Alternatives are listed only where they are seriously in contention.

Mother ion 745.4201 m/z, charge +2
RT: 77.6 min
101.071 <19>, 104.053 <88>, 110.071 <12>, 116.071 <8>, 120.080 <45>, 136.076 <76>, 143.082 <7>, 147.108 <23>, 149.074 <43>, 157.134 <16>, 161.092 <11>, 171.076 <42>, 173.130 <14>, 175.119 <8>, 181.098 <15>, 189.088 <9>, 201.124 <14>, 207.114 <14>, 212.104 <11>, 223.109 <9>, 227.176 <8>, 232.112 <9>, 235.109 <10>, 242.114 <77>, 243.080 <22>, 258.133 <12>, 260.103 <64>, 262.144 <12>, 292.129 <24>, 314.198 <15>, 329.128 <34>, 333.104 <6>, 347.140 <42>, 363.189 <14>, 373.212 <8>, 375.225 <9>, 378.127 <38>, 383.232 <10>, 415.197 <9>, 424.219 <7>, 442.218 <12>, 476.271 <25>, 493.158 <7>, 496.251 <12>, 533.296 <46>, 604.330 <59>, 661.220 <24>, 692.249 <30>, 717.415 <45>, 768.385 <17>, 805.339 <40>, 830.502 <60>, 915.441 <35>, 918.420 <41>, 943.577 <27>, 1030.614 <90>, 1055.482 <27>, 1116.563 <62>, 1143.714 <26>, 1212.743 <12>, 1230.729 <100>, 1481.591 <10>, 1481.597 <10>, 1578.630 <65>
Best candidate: MQSISILLAGTLDK
Est. probability: 99%
Mods: none; Elemental formula: C65H116N16O21S; Theoretical neutral mass: 1488.8222 Da; Mass error: +2.3 ppm; Intensity explained: 47%; Bond coverage: 11 of 13; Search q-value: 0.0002
Assignments:
101.07  Imm-Q
104.05  Imm-M
173.13  internal-SI-CO
201.12  internal-SI
227.18  internal-IL
232.11  a2
243.08  b2-NH3
260.10  b2
262.14  y2
329.13  b3-H2O
347.14  b3
375.23  y3
442.22  b4-H2O
476.27  y4
533.30  y5
604.33  y6
717.42  y7
830.50  y8
943.58  y9
1030.61  y10
1143.71  y11
1212.74  y12-H2O
1230.73  y12

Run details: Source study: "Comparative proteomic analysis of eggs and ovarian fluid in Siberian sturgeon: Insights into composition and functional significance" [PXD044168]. Sample organism: Acipenser baerii. Digestion was done with trypsin. Spectrometer: Orbitrap Exploris 480.